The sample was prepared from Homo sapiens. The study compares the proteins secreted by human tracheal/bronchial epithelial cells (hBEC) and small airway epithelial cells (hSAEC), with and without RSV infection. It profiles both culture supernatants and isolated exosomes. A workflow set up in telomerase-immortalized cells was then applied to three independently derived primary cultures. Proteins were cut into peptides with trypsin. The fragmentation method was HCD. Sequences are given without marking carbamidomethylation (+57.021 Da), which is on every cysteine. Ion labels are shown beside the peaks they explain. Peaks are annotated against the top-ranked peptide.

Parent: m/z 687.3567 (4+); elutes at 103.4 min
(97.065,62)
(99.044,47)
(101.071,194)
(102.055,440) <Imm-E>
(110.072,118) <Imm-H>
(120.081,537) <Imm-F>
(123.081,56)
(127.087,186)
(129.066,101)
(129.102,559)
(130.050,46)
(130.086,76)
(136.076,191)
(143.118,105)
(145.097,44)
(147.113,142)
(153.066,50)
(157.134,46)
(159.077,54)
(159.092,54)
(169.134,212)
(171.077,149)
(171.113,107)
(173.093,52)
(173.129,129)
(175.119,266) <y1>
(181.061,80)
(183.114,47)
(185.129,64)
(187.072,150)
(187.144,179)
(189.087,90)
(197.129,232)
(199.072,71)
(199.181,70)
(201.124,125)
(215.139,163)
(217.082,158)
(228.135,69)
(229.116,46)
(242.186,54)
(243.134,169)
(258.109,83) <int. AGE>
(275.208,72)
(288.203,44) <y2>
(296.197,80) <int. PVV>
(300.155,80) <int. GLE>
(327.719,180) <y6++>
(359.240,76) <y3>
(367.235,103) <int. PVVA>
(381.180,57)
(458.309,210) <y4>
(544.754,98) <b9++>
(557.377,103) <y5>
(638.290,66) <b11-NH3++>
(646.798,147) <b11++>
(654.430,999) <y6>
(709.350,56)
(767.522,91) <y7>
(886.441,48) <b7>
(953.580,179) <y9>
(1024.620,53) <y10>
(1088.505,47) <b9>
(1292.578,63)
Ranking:
1. (+43.01)-KTFSHELSDFGLESTAGEIPVVAIR | firm, 99%
Elemental formula: C122H192N32O40; Theoretical neutral mass: 2745.3974 Da; Error: +0.1 ppm; Explained intensity: 46%; Cleavages seen: 12 of 24; Protein: Protein disulfide-isomerase A3 (PDIA3, P30101); Location: 305-329; Taxon: Homo sapiens